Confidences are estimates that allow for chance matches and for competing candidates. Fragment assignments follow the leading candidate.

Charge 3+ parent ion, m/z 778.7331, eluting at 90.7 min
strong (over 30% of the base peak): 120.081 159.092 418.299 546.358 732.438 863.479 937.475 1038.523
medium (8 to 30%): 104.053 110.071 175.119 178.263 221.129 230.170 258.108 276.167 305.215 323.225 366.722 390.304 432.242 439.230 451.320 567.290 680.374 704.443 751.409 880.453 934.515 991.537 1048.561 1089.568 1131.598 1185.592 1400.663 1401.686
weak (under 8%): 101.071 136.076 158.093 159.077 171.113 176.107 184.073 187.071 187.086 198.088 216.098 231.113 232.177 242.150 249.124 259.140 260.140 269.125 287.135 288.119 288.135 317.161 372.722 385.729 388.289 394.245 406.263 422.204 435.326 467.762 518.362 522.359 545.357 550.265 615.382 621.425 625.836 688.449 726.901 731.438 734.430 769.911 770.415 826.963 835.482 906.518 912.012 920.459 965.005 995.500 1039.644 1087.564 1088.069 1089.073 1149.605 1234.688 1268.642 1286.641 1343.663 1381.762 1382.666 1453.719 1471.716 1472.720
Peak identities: 175.12 is y1 | 276.17 is y2 | 439.23 is y3 | 567.29 is y4 | 680.37 is y5 | 751.41 is y6 | 880.45 is y7 | 937.48 is y8 | 1038.52 is y9 | 1185.59 is y10 | 1286.64 is y11 | 1343.66 is y12 | 1471.72 is y14 | 418.30 is b1 | 546.36 is b2 | 732.44 is b3 | 863.48 is b4 | 934.52 is b5 | 991.54 is b6 | 1048.56 is b7 | 1149.61 is b8 | 158.09 is y1-NH3 | 259.14 is y2-NH3 | 422.20 is y3-NH3 | 550.27 is y4-NH3 | 1382.67 is y13-H2O | 1453.72 is y14-H2O | 1131.60 is b8-H2O | 390.30 is a1 | 518.36 is a2 | 704.44 is a3 | 835.48 is a4 | 906.52 is a5 | 159.08 is internal GT | 187.07 is internal GE | 198.09 is internal GGT-H2O | 216.10 is internal GGT | 221.13 is internal TF-CO | 231.11 is internal TF-H2O | 242.15 is internal LQ | 249.12 is internal TF | 258.11 is internal GEA | 287.14 is internal AGGT | 288.12 is internal TGE | 101.07 is Q immonium | 104.05 is M immonium | 120.08 is F immonium | 136.08 is Y immonium | 159.09 is W immonium | 305.22 is tag ion | 1472.72 is y14 M+1
Possible peptides: {"[+304.2071]-LQWMAGGTFTGEALQYTR": 0.99}
Elemental formula: C99[13C]7H161N25[15N]2O30S
Error: -1.0 ppm
Bond coverage: 17 of 17
Organism: Mus musculus
Order not shown by the fragments: none

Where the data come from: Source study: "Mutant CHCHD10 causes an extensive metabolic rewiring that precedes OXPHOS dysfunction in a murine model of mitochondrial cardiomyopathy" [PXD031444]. Species: Mus musculus. Protease for the digest: trypsin. Mass spectrometer Orbitrap Fusion Lumos, fragmentation HCD.